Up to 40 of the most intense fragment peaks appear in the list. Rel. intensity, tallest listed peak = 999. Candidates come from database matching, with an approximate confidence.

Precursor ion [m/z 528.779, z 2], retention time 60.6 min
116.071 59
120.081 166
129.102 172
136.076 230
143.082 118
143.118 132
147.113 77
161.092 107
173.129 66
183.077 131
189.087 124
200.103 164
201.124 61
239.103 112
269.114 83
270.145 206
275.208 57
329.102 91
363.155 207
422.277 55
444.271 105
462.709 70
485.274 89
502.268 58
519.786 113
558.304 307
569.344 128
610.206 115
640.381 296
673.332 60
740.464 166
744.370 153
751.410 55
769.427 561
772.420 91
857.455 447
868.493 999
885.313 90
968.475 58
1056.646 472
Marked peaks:
129.10: y_1-H2O
147.11: y_1
183.08: b_2-NH3
200.10: b_2
558.30: y_4
673.33: y_5
744.37: y_6
857.46: y_7
Best hit: AQLADPWQK, 0.99
Modified residues: none
Molecular formula: C48H73N13O14
Calculated monoisotopic mass: 1055.5400 Da
Matched intensity: 22%
Bonds covered: 5 of 8
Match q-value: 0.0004
From protein: Ribosomal protein S6 kinase alpha-3 (RPS6KA3, P51812)
Location: 4-12
Observed mass: 1055.543 Da

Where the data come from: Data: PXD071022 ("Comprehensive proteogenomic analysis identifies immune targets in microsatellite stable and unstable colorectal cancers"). Species sampled: Homo sapiens. Experimental condition: material: primary tumor tissue (colon); clinical group: colorectal adenocarcinoma; extract: HLA class I peptides (W6/32 immunoprecipitation). No digest: the peptides were measured without adding a protease. Measurements were performed with Orbitrap Ascend as the instrument.